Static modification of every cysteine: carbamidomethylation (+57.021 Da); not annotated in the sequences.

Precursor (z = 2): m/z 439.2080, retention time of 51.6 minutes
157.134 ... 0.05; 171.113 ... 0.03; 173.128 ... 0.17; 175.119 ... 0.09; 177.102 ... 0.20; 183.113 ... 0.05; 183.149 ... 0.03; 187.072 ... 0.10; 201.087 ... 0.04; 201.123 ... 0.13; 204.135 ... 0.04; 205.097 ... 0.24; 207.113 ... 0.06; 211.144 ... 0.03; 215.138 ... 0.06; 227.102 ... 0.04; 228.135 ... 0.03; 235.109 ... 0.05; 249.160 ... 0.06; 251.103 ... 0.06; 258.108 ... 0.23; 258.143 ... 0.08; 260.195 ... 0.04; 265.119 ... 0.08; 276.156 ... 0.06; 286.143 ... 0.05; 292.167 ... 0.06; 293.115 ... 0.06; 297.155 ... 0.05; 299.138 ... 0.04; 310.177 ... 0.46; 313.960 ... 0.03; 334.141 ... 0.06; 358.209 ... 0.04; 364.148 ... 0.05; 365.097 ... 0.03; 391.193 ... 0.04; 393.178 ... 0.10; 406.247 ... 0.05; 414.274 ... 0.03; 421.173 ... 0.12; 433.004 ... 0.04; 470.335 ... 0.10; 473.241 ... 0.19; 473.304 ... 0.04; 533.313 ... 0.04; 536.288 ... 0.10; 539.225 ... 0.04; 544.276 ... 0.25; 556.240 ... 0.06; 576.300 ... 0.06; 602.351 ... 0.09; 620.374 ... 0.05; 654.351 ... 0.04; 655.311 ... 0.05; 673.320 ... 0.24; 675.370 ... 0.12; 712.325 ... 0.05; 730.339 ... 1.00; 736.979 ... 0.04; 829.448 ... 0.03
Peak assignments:
* 310.177 = y2 +YK
* 473.241 = y3 +Y
* 544.276 = y4 +A
* 673.320 = y5 +E
* 730.339 = y6 +G
* 205.097 = b2 +FG
* 334.141 = b3 +E
* 292.167 = y2-H2O
* 655.311 = y5-H2O
* 712.325 = y6-H2O
* 177.102 = a2
* 187.072 = GE internal
* 201.087 = EA internal
* 207.113 = AY-CO internal
* 235.109 = AY internal
* 258.108 = GEA internal
* 364.148 = EAY internal
* 421.173 = GEAY internal
Peptide: FGEAYYK (0.99)
Elemental formula: C43H56N8O12
Precursor error: -0.4 ppm
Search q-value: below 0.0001
Stretches of unproven order: Y6-K7

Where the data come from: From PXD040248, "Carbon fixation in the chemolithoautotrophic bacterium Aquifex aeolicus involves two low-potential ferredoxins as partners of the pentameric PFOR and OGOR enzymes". Biological source: Aquifex aeolicus. Sample details: strain: VF5; material: cells; medium: SME mineral medium with thiosulfate under H2/CO2; time: late exponential phase; extract: total protein extract (5% SDS), S-Trap digestion. Digestion protease: trypsin. The instrument in this experiment was Q Exactive; ions were fragmented by HCD.